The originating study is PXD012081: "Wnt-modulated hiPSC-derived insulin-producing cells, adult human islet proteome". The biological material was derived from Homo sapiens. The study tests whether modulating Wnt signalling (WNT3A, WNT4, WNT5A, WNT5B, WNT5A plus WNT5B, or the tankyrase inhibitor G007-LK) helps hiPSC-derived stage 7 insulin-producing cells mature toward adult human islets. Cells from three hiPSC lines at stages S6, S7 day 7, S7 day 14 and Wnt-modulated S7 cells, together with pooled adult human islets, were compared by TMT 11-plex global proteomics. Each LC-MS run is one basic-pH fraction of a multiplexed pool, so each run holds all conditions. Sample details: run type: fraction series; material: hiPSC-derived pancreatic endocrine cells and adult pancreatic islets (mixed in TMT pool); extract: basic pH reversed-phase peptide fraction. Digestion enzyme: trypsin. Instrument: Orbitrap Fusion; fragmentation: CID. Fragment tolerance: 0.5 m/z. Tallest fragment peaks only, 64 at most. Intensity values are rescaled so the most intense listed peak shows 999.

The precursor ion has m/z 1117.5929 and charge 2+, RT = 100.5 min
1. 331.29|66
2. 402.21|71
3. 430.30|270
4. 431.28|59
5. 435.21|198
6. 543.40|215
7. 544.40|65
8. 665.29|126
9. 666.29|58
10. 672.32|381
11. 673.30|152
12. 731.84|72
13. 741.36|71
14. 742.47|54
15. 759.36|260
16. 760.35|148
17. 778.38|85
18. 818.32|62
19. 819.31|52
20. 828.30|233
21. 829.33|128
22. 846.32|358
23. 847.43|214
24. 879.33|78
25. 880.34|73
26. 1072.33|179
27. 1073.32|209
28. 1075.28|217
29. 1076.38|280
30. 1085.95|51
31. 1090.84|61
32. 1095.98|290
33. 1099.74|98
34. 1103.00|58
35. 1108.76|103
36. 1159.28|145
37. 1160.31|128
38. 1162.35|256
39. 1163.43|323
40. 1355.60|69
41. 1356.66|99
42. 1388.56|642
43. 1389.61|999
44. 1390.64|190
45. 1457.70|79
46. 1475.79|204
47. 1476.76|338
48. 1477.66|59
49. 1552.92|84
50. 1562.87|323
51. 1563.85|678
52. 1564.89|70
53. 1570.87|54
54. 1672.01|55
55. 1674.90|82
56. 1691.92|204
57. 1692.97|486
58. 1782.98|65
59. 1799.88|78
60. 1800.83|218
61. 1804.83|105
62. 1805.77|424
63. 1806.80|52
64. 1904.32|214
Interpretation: [+229.1629]-TVIESSPESPVTITEPYR, probability 99%
Elemental formula: C96[13C]4H161N22[15N]O34
Mass error: +1.4 ppm
Intensity explained: 48%
Cleavages seen: 12 of 17
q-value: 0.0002
Explained peaks: 435.21 y3; 665.29 y5; 778.38 y6; 879.33 y7; 1075.28 y9; 1162.35 y10; 1388.56 y12; 1475.79 y13; 1562.87 y14; 1691.92 y15; 1804.83 y16; 331.29 b1; 430.30 b2; 543.40 b3; 672.32 b4; 759.36 b5; 1072.33 b8; 1355.60 b11; 1799.88 b15; 1457.70 y13-H2O; 1674.90 y15-NH3; 741.36 b5-H2O; 828.30 b6-H2O; 1782.98 b15-NH3; 402.21 a2; 818.32 a6; 846.32 b6 or y15++; 1108.76 precursor-H2O++; 431.28 b2 M+1; 544.40 b3 M+1; 666.29 y5 M+1; 673.30 b4 M+1; 760.35 b5 M+1; 829.33 b6-H2O M+1